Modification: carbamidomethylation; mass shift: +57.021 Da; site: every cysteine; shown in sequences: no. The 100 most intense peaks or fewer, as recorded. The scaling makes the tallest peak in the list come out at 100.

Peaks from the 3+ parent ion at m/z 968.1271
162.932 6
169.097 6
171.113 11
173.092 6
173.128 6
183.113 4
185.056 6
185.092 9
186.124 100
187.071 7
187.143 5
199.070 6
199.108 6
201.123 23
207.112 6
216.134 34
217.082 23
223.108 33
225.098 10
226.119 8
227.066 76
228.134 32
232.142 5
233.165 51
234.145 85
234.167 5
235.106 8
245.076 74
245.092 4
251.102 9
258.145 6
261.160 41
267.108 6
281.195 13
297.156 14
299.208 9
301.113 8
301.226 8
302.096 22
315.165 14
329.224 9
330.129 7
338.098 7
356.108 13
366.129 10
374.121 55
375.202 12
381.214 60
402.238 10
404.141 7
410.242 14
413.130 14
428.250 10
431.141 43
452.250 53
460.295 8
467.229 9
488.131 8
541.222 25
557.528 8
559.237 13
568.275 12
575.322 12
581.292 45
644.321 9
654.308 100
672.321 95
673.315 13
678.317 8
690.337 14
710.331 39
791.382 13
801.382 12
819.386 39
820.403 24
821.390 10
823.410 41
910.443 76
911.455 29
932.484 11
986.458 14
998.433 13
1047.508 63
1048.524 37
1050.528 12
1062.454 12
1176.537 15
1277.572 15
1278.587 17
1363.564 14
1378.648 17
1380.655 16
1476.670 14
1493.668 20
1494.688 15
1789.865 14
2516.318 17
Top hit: [Acetyl]-SDEGKLFIGGLSYDTTEHSLEEAFSK
Assignment confidence: high
Modified residues: acetylation on the N-terminus | Calculated mass: 2901.3556 Da | Bond coverage: 18 of 25 | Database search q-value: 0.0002 | Neutral mass: 2901.359 Da | Order not fixed by the main ion series: S1-D2, G9-Y13, S25-K26
Explained peaks: 171.113 int IG; 173.128 int LS-CO; 183.113 int LS-H2O; 186.124 int GK; 187.071 int EG; 201.123 int LS; 207.112 int FS-CO; 216.134 y2-H2O; 217.082 a2; 223.108 int SY-CO; 225.098 int HS; 227.066 b2-H2O; 228.134 int IGG; 233.165 int LF-CO; 234.145 y2; 234.167 int LF-CO M+1; 235.106 int FS; 245.076 b2; 251.102 int SY; 258.145 int GLS; 261.160 int LF; 267.108 int EH; 297.156 int EGK-H2O; 299.208 int GKL; 302.096 int DEG; 315.165 int EGK; 330.129 int EEA; 356.108 b3-H2O; 366.129 int SYD; 374.121 b3; 375.202 int FIGG; 381.214 y3; 413.130 b4-H2O; 428.250 int EGKL; 431.141 b4; 452.250 y4; 541.222 b5-H2O; 559.237 b5; 581.292 y5; 644.321 a6; 654.308 b6-H2O; 672.321 b6; 710.331 y6; 801.382 b7-H2O; 819.386 b7; 823.410 y7; 910.443 y8; 932.484 b8; 1047.508 y9; 1176.537 y10; 1378.648 y12; 1476.670 y13-NH3; 1493.668 y13

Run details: Conditions of this sample: organism: Carassius carassius. The peptides come from proteins digested with trypsin. Data were collected on Q Exactive.